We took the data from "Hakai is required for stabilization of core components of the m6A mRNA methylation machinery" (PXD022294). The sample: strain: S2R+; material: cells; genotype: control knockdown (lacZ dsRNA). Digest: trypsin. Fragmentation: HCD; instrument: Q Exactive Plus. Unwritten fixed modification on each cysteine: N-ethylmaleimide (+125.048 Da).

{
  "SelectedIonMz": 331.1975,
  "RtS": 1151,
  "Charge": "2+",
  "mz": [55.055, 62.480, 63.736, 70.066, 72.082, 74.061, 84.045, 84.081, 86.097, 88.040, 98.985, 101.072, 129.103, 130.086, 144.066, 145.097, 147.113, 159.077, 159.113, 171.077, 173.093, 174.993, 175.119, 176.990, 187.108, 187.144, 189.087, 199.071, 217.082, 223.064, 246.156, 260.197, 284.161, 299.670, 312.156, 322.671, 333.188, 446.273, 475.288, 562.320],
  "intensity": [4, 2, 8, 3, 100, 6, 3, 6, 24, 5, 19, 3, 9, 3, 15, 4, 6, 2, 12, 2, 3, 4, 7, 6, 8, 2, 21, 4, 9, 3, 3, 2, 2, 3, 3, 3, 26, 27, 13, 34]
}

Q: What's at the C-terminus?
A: K (lysine).

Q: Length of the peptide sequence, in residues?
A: 7 residues in total.

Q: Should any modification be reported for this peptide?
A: No modification to report.

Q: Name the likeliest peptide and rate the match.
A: VSGTGLK (95%)

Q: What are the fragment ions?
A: V immonium (72.082), T immonium (74.061), K-NH3 immonium (84.081), L/I immonium (86.097), y1-H2O (129.103), y1-NH3 (130.086), y1 (147.113), int(GT) (159.077), a2 (159.113), b2 (187.108), y2 (260.197), y5 (475.288), y6 (562.320)

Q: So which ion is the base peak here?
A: The annotation at m/z 72.082 is V immonium, which stands for the immonium ion of valine.

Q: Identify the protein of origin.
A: Filamin-A (cher, Q9VEN1), residues 1616 to 1622; it is shared, with other genes numbering 2.

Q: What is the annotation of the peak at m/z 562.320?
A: That's y6 at m/z 562.320, in other words the last 6 residues (SGTGLK), charge 1+.

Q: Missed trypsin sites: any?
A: Missed cleavages: none.